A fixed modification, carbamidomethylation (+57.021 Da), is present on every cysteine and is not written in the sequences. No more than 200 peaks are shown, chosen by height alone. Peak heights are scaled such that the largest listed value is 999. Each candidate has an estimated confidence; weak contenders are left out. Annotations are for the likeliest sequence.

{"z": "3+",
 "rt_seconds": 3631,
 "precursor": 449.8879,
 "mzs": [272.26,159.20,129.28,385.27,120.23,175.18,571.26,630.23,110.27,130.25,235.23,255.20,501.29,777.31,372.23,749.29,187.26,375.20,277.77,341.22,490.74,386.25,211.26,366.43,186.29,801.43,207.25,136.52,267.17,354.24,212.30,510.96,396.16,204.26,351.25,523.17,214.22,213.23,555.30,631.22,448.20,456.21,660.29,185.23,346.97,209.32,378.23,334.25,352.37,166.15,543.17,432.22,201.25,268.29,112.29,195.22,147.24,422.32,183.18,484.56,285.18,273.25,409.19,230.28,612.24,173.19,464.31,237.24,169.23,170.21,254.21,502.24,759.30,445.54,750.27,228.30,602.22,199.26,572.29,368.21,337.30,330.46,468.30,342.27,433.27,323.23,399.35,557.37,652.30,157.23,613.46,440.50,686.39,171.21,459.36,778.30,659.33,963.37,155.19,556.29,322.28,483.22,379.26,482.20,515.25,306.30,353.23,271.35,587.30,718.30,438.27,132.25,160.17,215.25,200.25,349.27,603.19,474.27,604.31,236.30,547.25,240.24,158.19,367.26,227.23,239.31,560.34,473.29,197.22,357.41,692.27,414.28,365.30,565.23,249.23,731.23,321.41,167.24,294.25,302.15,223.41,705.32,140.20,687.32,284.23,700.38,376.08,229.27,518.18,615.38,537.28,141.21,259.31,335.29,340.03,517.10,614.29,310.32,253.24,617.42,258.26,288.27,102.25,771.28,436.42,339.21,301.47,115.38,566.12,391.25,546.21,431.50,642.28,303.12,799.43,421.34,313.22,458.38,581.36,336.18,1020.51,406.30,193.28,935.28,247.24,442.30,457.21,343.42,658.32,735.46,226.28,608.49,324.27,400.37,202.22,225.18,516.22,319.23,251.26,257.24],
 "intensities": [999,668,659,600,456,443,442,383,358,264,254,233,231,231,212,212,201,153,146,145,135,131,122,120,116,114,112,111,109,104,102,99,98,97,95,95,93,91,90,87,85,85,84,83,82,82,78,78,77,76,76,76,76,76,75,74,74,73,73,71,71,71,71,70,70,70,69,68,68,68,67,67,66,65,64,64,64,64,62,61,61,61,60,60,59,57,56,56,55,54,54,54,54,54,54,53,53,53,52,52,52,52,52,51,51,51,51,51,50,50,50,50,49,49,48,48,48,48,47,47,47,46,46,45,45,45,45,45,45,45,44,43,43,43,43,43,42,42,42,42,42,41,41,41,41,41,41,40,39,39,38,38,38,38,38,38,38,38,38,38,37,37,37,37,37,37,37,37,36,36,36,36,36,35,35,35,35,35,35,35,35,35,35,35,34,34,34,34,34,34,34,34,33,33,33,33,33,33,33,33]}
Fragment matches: 175.18 (y1 +R); 272.26 (y2 +P); 385.27 (y3 +L); 571.26 (y4 +W); 235.23 (b2 +SF); 372.23 (b3 +H); 501.29 (b4 +E); 630.23 (b5 +E); 777.31 (b6 +F); 255.20 (y2-NH3); 354.24 (b3-H2O); 207.25 (a2); 110.27 (imm. H); 120.23 (imm. F); 159.20 (imm. W); 386.25 (y3 M+1); 502.24 (b4 M+1); 572.29 (y4 M+1); 631.22 (b5 M+1); 778.30 (b6 M+1)
Peptide call: SFHEEFWLPR
Conf.: near certain
Modified residues: none; Elemental formula: C65H86N16O16; Cleavages seen: 8 of 9; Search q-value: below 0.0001; Taxon: Salmonella phage; Measured neutral mass: 1346.642 Da; Residues whose order the peaks leave open: S1-F2

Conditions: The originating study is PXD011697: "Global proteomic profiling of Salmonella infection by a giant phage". Species sampled: Salmonella phage SPN3US. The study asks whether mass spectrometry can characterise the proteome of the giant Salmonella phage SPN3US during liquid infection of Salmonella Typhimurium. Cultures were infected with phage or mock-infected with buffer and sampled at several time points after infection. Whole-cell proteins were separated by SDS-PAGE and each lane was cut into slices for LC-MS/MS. Experimental condition: material: cells; medium: M9CA medium with glucose. Protease: trypsin. The mass spectrometer was Orbitrap Fusion Lumos. Fragment tolerance: 0.5 m/z.